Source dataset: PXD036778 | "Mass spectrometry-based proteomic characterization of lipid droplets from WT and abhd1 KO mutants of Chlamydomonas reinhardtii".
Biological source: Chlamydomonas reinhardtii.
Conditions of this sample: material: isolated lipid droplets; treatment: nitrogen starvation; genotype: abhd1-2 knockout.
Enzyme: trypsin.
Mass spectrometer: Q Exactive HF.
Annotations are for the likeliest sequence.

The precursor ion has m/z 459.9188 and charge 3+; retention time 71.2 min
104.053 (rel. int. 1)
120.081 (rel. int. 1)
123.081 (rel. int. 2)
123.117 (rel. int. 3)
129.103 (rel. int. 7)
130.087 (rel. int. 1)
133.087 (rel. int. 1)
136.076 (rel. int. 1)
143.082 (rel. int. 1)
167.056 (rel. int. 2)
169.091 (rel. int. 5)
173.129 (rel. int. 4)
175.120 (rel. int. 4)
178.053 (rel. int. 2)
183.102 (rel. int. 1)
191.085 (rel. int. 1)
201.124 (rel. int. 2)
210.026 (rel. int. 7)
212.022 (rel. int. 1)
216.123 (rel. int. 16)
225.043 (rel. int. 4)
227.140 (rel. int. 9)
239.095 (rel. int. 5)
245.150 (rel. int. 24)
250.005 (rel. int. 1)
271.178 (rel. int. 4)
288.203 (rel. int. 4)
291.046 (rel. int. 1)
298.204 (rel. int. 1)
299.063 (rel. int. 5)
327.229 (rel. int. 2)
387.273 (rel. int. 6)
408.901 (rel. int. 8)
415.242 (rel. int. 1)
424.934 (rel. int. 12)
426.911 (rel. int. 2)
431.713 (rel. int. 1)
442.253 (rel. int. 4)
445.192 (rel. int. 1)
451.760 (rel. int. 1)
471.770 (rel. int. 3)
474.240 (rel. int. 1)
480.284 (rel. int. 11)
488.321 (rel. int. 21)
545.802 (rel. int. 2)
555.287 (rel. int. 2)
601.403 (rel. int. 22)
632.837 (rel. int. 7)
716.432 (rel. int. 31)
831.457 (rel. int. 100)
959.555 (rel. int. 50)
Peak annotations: 175.12 (y1+) | 288.20 (y2+) | 387.27 (y3+) | 488.32 (y4+) | 601.40 (y5+) | 716.43 (y6+) | 831.46 (y7+) | 959.56 (y8+) | 480.28 (y8++) | 545.80 (y9++) | 632.84 (y11++) | 201.12 (b2+) | 271.18 (y2-NH3+) | 471.77 (y8-NH3++) | 173.13 (a2+) | 445.19 (internal-DDLT) | 104.05 (imm. M)
Proposed peptides:
1. LSSMKDDLTVLR (99%)
Elemental formula: C58H104N16O20S; Calculated monoisotopic mass: 1376.7334 Da; Precursor error: +0.9 ppm; Cleavages seen: 11 of 11; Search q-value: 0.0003; Species: Chlamydomonas reinhardtii; Order not fixed by the main ion series: none